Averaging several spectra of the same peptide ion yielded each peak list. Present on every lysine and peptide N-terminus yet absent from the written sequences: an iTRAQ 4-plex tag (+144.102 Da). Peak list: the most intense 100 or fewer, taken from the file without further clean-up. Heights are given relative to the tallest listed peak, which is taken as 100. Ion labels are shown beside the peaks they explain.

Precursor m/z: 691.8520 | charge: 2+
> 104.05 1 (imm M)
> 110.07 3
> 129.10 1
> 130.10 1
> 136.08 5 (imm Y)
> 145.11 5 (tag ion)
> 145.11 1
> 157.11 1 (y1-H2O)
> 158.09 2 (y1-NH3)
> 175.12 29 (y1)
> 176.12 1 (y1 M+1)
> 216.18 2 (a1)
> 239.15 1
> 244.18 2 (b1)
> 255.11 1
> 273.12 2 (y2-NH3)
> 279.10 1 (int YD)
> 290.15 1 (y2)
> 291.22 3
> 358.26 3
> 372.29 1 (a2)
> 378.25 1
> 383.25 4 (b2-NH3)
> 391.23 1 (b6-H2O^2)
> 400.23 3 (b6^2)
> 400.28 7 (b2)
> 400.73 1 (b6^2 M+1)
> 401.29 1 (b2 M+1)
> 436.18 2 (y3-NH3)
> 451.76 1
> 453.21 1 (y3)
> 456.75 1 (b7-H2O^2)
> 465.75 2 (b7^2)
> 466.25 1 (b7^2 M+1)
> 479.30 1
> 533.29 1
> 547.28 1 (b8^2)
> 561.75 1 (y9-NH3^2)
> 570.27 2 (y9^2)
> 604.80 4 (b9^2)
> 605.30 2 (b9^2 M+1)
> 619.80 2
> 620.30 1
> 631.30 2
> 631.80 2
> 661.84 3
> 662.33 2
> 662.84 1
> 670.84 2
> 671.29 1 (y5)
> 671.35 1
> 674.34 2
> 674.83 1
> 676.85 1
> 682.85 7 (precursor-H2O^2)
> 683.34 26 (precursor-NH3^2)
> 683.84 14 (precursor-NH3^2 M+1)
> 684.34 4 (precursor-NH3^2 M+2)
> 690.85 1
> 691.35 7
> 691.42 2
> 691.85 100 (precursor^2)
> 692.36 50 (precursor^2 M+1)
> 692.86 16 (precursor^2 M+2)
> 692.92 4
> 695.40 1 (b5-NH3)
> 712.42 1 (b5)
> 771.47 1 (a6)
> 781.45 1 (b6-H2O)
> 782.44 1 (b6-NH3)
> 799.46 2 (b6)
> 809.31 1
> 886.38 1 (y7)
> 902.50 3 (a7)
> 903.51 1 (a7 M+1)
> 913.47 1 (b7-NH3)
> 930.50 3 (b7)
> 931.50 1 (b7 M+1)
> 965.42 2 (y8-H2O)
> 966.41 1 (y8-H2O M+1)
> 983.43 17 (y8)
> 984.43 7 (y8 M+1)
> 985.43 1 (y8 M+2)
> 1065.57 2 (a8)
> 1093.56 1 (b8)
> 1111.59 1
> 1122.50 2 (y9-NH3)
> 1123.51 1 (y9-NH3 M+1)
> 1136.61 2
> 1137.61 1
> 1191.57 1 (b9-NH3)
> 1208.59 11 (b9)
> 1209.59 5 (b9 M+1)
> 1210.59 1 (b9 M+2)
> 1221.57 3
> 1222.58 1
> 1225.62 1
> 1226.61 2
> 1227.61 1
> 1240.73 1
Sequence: VRPSQSMYDR
Reliability: confident, 99%
Modified residues: only the fixed ones | Calculated monoisotopic mass: 1381.6894 Da | Bond coverage: 8 of 9 | Residues the ladder does not order: S4-Q5

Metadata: Organism(s): Plasmodium falciparum. Which fragmentation method? HCD.